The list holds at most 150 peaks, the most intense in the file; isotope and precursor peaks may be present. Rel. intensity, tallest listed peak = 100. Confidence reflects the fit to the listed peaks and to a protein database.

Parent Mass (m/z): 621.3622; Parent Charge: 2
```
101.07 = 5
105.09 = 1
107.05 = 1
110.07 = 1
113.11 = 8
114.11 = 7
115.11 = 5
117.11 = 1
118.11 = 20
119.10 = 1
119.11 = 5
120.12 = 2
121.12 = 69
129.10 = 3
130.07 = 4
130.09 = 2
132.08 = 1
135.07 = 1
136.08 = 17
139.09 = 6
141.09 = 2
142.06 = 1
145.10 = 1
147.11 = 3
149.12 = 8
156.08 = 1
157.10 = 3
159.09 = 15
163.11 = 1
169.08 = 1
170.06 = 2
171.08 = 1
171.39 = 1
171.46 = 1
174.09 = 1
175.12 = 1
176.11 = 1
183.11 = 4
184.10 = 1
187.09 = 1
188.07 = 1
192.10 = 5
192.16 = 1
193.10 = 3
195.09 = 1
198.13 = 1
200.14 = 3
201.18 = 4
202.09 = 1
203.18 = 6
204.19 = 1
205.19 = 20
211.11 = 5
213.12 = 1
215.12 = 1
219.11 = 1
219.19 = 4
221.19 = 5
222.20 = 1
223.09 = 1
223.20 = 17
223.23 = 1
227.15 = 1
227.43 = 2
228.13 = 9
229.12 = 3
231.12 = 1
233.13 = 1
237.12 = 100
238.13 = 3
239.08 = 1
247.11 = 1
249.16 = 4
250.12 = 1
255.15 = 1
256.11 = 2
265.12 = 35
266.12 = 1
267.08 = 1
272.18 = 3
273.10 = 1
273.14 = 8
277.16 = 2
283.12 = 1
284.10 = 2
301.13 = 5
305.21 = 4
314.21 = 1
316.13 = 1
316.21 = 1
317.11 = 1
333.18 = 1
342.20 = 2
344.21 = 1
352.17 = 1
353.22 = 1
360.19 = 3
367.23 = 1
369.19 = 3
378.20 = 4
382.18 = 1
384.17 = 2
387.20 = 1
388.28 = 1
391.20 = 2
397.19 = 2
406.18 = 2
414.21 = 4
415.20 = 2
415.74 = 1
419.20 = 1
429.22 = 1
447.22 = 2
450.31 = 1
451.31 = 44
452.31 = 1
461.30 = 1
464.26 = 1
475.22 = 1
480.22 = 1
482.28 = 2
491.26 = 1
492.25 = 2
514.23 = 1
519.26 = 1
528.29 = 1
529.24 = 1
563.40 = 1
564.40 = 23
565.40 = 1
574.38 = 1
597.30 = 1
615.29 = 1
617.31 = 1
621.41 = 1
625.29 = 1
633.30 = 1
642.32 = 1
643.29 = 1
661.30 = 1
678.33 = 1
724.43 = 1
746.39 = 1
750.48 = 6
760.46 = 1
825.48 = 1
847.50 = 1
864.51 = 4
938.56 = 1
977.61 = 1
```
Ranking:
#1 TYLNWIK[iTRAQ8plex] (confidence 0.95)
Modifications: an iTRAQ 8-plex tag on K7
Elemental formula: C53[13C]7H92N13[15N]O14
Error: -1.9 ppm
Cleavages seen: 5 of 6
Protein: Ig-like domain-containing protein (A0A452EVZ5)
Organism: Capra hircus
Precursor neutral mass: 1240.710 Da
Fragment assignments: 451.31 y1, 564.40 y2, 750.48 y3, 864.51 y4, 977.61 y5, 265.12 b2, 378.20 b3, 492.25 b4, 678.33 b5, 847.50 y4-NH3, 247.11 b2-H2O, 360.19 b3-H2O, 475.22 b4-NH3, 661.30 b5-NH3, 237.12 a2, 200.14 LN-CO internal, 228.13 LN internal, 249.16 YL-CO internal, 273.14 NW-CO internal, 277.16 YL internal, 301.13 NW internal, 391.20 YLN internal, 414.21 LNW internal, 136.08 imm Y, 159.09 imm W, 305.21 whole tag, 113.11 reporter, 114.11 reporter, 115.11 reporter, 117.11 reporter, 118.11 reporter, 119.10 reporter, 119.11 reporter, 120.12 reporter, 121.12 reporter, 238.13 a2+i, 266.12 b2+i, 565.40 y2+i

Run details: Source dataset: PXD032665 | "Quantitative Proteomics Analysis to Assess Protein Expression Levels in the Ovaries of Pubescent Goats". Sampled organism(s): Capra hircus. Experimental condition: strain: Anhui white goat; material: ovary; itraq mix: prepubertal and pubertal ovaries. The protease used was trypsin. The data come from Q Exactive HF.